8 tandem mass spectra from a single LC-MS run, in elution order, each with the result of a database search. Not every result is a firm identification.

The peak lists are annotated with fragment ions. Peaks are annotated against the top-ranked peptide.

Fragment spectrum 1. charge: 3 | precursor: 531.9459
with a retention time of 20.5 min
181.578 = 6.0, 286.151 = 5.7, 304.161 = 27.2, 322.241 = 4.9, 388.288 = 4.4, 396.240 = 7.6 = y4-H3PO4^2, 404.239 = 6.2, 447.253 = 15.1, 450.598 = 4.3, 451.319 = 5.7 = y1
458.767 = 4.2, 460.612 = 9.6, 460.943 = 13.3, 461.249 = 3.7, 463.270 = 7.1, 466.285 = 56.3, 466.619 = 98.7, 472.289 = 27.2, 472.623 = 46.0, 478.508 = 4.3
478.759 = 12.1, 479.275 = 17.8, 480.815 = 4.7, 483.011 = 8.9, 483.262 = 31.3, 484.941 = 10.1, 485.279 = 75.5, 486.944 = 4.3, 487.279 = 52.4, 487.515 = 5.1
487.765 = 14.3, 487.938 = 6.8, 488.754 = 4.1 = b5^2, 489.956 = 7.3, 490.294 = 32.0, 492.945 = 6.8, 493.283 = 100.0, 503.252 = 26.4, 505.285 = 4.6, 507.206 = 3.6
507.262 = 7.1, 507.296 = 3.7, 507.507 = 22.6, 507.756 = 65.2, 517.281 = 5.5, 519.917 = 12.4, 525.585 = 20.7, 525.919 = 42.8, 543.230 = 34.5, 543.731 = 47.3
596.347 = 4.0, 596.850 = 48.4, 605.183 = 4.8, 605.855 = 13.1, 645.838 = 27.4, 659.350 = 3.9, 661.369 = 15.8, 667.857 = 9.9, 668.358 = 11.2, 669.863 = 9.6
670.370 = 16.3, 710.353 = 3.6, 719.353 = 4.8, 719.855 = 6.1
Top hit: (+304.21)-DREDRS(+79.97)K(+304.21), 65%; or something else, 35%
Precursor neutral mass: 1592.816 Da

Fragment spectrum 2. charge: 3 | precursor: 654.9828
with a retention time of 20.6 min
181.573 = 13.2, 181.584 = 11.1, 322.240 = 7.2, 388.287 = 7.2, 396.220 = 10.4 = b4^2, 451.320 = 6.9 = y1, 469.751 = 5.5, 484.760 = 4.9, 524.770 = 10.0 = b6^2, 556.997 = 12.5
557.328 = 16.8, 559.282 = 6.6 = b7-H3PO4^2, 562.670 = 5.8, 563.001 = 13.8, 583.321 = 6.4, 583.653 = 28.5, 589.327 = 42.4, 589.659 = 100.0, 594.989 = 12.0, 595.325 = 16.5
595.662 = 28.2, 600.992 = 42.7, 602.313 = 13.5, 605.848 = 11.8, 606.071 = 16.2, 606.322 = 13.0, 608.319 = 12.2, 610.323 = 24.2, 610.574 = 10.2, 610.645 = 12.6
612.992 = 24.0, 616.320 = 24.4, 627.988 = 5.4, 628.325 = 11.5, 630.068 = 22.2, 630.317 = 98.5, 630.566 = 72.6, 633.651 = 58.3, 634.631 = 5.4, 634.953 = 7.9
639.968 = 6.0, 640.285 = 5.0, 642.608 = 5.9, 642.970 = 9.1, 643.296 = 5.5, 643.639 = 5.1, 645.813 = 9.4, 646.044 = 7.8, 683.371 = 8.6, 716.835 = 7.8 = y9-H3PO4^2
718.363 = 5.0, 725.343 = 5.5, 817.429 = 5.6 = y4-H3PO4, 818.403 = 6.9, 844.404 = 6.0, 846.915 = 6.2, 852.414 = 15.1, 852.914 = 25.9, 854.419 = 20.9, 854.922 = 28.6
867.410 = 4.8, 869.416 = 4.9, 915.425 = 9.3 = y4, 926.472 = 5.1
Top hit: (+304.21)-QSRDQES(+79.97)C(+57.02)HK(+304.21), 85%; or something else, 15%
Molecular formula: C64[13C]14H130N21[15N]4O29PS
Explained intensity: 5%
Species: Mus musculus
Precursor neutral mass: 1961.927 Da

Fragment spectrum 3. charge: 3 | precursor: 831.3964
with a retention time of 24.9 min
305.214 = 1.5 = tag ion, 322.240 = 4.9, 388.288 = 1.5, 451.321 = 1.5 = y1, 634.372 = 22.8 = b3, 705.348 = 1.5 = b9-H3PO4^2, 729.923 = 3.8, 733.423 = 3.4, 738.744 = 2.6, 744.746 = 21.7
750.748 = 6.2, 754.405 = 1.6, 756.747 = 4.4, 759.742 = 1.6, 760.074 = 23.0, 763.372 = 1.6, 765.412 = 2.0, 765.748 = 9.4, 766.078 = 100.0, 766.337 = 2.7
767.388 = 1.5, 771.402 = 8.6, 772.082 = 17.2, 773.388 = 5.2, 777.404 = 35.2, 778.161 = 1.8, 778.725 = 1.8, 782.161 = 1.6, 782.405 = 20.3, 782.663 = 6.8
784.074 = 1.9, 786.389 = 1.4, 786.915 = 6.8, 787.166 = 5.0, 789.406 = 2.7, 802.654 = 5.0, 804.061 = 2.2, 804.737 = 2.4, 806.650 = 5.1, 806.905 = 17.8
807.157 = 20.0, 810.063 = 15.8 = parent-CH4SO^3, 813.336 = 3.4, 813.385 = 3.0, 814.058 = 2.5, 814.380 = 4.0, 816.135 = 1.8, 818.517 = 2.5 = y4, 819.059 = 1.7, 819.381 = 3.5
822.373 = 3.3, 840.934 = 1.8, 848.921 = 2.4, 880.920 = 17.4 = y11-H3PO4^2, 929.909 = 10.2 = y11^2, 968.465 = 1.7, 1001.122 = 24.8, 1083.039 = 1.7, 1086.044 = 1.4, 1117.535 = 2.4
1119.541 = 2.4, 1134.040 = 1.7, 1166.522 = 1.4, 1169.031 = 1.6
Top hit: (+304.21)-ITDHRHM(+15.99)S(+79.97)ES(+79.97)PNRK(+304.21), 90%
Molecular formula: C85[13C]14H166N28[15N]4O36P2S
Explained intensity: 15%
Species: Mus musculus
Precursor neutral mass: 2491.167 Da

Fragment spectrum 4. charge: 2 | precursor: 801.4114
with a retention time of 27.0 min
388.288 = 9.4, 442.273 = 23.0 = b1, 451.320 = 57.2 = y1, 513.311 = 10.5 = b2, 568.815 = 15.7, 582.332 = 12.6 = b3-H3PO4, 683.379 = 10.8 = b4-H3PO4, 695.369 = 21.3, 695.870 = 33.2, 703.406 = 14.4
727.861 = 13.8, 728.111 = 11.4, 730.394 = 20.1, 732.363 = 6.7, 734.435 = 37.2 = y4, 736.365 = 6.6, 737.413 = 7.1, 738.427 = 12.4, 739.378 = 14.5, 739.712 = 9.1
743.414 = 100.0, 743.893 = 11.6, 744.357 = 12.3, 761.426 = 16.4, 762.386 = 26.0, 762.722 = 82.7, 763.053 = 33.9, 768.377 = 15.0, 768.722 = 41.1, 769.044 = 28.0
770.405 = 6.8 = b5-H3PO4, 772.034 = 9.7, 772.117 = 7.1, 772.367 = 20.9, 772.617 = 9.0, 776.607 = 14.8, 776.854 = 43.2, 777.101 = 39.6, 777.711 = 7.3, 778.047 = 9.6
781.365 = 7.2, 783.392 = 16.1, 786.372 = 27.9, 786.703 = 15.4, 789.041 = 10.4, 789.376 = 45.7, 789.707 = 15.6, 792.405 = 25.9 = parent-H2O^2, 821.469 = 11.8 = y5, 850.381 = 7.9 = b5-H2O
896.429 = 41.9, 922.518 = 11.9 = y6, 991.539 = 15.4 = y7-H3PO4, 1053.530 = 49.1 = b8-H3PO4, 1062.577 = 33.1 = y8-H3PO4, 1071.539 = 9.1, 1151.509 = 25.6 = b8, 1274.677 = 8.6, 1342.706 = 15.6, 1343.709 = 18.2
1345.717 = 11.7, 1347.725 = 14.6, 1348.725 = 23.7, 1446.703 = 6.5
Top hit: (+304.21)-HAS(+79.97)TSPADK(+304.21), 98%
Molecular formula: C53[13C]14H111N14[15N]4O24P
Explained intensity: 25%
Species: Mus musculus
Precursor neutral mass: 1600.808 Da

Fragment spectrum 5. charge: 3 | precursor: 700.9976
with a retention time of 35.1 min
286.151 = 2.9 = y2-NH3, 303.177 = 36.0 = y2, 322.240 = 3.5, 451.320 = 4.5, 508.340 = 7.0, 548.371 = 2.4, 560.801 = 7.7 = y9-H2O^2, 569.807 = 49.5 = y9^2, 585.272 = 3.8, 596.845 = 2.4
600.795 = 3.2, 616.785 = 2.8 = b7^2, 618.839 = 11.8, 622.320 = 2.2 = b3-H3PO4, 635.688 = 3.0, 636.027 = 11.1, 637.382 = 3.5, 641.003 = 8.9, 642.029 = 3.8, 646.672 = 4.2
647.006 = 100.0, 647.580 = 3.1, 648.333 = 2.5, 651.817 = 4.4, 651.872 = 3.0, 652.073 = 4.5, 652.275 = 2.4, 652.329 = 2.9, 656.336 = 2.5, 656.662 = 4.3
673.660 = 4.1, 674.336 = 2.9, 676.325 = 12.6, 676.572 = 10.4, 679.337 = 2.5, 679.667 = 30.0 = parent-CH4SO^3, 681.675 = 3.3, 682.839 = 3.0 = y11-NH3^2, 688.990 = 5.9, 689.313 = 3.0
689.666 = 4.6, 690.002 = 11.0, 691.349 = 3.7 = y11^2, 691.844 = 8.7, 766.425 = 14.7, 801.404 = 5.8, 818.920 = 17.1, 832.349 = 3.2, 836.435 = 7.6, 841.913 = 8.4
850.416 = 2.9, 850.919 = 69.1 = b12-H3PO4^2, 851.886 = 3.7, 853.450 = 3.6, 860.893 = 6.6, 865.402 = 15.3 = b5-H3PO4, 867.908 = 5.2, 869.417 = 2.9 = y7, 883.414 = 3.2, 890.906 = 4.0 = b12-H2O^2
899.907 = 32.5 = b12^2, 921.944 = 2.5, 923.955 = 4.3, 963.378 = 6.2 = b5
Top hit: (+304.21)-TM(+15.99)S(+79.97)QDLRHLSNDQR, 65%; or (+304.21)-T(+79.97)M(+15.99)SQDLRHLSNDQR, 25%
The fragments leave the site open.
Species: Mus musculus
Precursor neutral mass: 2099.971 Da

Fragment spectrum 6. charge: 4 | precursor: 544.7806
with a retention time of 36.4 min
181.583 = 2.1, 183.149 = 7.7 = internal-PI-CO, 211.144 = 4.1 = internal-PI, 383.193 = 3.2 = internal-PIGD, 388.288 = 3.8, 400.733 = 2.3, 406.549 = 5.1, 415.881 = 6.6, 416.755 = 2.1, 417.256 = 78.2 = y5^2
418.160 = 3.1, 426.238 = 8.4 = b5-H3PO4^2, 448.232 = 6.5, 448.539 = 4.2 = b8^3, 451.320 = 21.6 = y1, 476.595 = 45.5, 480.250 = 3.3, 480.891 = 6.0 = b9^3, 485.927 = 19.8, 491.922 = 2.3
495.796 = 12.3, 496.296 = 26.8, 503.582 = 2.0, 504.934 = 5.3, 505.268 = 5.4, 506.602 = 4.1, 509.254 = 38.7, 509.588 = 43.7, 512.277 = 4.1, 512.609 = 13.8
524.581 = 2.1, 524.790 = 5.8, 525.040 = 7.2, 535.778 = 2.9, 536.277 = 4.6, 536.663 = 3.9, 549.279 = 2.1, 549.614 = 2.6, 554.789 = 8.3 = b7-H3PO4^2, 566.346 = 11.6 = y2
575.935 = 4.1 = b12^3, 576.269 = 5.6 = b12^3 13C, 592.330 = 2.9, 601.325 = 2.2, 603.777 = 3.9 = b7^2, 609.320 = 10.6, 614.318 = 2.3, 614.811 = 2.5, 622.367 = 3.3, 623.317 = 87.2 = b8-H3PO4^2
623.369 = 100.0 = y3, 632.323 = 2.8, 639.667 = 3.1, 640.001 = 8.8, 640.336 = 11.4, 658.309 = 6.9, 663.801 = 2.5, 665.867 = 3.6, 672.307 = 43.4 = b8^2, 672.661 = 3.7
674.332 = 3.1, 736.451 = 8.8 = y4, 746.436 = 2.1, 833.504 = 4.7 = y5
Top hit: (+304.21)-TRYGS(+79.97)QEHPIGDK(+304.21), 85%; or (+304.21)-T(+79.97)RYGSQEHPIGDK(+304.21), 10%
The fragments leave the site open.
Molecular formula: C79[13C]14H149N22[15N]4O31P
Explained intensity: 53%
Species: Mus musculus
Precursor neutral mass: 2175.093 Da

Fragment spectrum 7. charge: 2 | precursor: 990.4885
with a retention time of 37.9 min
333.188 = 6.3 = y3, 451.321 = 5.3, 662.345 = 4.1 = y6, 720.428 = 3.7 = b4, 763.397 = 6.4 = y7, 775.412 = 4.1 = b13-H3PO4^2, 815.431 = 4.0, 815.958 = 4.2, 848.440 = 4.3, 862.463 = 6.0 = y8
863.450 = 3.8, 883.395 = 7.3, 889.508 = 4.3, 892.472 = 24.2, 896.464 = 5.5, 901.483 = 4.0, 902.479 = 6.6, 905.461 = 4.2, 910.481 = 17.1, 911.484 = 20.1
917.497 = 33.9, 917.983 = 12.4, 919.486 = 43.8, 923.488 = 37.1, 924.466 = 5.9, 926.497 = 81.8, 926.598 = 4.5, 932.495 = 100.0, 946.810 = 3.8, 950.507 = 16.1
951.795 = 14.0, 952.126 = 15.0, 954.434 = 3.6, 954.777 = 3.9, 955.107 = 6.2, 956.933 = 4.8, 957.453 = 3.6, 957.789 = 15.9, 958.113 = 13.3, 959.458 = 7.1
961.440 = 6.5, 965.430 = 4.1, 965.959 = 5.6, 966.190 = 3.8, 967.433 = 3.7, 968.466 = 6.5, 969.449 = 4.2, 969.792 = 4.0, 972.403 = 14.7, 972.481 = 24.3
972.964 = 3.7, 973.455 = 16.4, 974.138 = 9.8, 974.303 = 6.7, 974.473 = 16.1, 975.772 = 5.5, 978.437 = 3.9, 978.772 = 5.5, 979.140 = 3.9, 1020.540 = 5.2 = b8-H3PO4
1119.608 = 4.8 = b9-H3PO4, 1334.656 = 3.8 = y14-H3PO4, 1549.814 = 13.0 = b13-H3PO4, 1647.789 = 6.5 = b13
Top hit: (+304.21)-SRTASGSS(+79.97)VTSLEGTR, 45%; or (+304.21)-SRTAS(+79.97)GSSVTSLEGTR, 20%; or (+304.21)-SRTASGS(+79.97)SVTSLEGTR, 20%; or something else, 15%
The fragments leave the site open.
Species: Mus musculus
Precursor neutral mass: 1978.962 Da

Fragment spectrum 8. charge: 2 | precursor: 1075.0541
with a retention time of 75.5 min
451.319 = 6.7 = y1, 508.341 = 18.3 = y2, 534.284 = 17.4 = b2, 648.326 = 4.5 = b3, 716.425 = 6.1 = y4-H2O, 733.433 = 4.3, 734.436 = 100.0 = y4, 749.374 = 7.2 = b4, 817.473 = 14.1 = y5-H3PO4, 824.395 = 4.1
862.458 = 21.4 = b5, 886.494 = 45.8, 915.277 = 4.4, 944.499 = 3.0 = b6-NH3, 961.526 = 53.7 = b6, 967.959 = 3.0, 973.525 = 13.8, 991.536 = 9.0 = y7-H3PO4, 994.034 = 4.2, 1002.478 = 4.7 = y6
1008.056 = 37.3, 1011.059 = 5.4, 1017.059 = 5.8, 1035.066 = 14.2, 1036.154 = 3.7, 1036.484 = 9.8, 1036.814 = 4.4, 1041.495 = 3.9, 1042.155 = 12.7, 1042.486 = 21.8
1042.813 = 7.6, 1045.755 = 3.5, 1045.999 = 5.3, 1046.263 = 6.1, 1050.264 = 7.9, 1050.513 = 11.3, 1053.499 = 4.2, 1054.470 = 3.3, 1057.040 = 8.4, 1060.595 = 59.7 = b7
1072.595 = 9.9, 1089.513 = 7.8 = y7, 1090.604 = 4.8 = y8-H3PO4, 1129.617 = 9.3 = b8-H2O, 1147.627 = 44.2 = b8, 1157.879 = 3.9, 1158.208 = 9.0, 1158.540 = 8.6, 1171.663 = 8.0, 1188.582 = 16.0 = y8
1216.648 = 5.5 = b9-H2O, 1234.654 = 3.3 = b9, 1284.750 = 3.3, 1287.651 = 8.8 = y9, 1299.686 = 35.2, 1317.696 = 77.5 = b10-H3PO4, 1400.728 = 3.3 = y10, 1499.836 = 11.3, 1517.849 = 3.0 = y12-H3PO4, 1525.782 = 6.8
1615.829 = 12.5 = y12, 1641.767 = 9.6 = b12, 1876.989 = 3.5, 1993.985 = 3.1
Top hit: (+304.21)-NDNTLVVSST(+79.97)PEGK(+304.21), 99%
Molecular formula: C76[13C]14H152N19[15N]4O34P
Explained intensity: 60%
Species: Mus musculus
Precursor neutral mass: 2148.094 Da

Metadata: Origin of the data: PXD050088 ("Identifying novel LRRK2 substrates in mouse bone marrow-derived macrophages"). Source species: Mus musculus. Recorded for this sample: material: bone marrow-derived macrophages. Enzymatic digestion was performed using trypsin. The mass spectrometer used was Orbitrap Eclipse, with CID as the fragmentation method.